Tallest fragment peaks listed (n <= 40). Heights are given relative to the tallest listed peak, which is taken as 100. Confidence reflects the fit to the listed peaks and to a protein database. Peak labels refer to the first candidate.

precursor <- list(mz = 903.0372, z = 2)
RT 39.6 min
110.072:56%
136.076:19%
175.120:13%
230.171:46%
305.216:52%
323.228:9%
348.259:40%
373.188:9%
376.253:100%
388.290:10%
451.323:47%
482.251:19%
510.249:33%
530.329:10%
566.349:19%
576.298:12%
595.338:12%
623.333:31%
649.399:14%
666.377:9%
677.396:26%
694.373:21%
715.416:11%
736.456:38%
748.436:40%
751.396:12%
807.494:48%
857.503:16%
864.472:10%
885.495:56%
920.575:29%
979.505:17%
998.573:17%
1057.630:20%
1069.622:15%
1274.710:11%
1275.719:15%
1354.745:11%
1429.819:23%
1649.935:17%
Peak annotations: {"451.323": "y_1", "566.349": "y_2", "736.456": "y_4", "807.494": "y_5", "920.575": "y_6", "1057.630": "y_7", "1429.819": "y_11", "715.416": "y_11²⁺", "376.253": "b_1", "530.329": "b_3", "677.396": "b_4", "748.436": "b_5", "885.495": "b_6", "998.573": "b_7", "1069.622": "b_8", "1354.745": "b_11", "348.259": "a_1", "649.399": "a_4", "857.503": "a_6", "373.188": "internal PGFA", "510.249": "internal PGFAH", "623.333": "internal PGFAHL", "110.072": "Imm-H", "305.216": "intact tag"}
Call: (+304.21)-APGFAHLAGLDK(+304.21)
Posterior probability: 0.99
Modified residues: a TMTpro tag on the N-terminus and a TMTpro tag on K12
Chemical formula: C71[13C]14H135N17[15N]4O21
Monoisotopic mass: 1804.0492 Da
Mass error: +5.9 ppm
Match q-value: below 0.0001
From protein: NADH dehydrogenase [ubiquinone] iron-sulfur protein 2, mitochondrial (Ndufs2, Q91WD5)
Order not shown by the fragments: P2-G3, G9-L10

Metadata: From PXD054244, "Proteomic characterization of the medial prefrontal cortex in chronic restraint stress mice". Sample species: Mus musculus. Sample conditions: material: medial prefrontal cortex. Proteolytic enzyme: trypsin. MS instrument: Orbitrap Fusion Lumos.